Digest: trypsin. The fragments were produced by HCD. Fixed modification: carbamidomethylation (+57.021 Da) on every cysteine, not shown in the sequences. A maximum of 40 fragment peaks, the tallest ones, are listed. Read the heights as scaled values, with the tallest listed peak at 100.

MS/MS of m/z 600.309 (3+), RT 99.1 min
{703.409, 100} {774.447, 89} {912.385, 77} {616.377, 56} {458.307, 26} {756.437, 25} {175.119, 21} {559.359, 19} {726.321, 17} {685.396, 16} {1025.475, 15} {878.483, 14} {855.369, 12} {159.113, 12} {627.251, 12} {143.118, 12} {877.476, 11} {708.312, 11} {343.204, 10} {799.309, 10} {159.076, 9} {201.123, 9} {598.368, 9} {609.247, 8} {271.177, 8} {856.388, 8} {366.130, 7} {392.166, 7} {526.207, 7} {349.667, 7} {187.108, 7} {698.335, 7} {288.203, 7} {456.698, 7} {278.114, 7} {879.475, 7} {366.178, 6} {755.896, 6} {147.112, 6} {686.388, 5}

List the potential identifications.
1) IDHCTVEGIASGTGLLR - 99%

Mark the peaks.
703.409: y7+; 774.447: y8+; 912.385: b8+; 616.377: y6+; 458.307: y4+; 756.437: y8-H2O+; 175.119: y1+; 559.359: y5+; 726.321: b6+; 685.396: y7-H2O+; 1025.475: b9+; 855.369: b7+; 627.251: b5+; 708.312: b6-H2O+; 343.204: y7-H2O++; 159.076: int(AS); 201.123: a2+; 598.368: y6-H2O+; 609.247: b5-H2O+; 271.177: y2-NH3+; 526.207: b4+; 288.203: y2+; 456.698: b8++; 366.178: b3+; 686.388: y7-NH3+

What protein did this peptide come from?
Glucokinase (B9G79_12625, A0A1Z3NA50, Bdellovibrio bacteriovorus), residues 194 to 210.

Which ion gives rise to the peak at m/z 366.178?
The ion b3+ accounts for m/z 366.178: the first 3 residues (IDH), charge 1+.

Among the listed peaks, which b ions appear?
b3, b4, b5, b6, b7, b8 and b9.

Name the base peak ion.
m/z 703.409 is labelled y7+, which refers to the last 7 residues (SGTGLLR), charge 1+.